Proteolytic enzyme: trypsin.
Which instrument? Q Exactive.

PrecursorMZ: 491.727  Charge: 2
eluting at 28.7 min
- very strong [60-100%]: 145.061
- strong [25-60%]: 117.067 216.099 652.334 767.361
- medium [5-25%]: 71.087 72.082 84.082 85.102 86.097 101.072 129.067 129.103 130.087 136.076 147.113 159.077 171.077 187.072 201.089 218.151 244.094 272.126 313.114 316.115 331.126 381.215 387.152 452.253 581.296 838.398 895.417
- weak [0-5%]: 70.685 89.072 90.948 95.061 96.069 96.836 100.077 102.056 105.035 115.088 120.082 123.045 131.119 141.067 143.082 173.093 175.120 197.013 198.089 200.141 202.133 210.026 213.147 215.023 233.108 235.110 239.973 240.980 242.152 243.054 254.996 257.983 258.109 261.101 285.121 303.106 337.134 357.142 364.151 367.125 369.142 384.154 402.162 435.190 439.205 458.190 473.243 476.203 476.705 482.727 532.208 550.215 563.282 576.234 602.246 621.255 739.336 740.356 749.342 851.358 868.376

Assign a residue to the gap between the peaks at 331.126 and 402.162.
It works out to 71.036, which fits alanine (A) (residue mass 71.037).

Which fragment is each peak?
147.113 y1 +K, 218.151 y2 +A, 381.215 y3 +Y, 452.253 y4 +A, 581.296 y5 +E, 652.334 y6 +A, 767.361 y7 +D, 838.398 y8 +A, 895.417 y9 +G, 145.061 b2 +SG, 216.099 b3 +A, 331.126 b4 +D, 402.162 b5 +A, 602.246 b7 +EA, 129.103 y1-H2O, 130.087 y1-NH3, 200.141 y2-H2O, 563.282 y5-H2O, 439.205 y9-H2O 2+, 198.089 b3-H2O, 313.114 b4-H2O, 384.154 b5-H2O, 117.067 a2, 482.727 p-H2O 2+, 101.072 internal-GA-CO, 129.067 internal-GA, 159.077 internal-AD-CO, 173.093 internal-AE-CO, 187.072 internal-AD, 201.089 internal-AE, 235.110 internal-AY, 244.094 internal-GAD, 258.109 internal-ADA, 272.126 internal-AEA, 316.115 internal-DAE, 364.151 internal-EAY, 387.152 internal-ADAE, 435.190 internal-AEAY, 84.082 imm(K-NH3), 102.056 imm(E), 136.076 imm(Y)

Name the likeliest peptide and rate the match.
SGADAEAYAK, probability 99%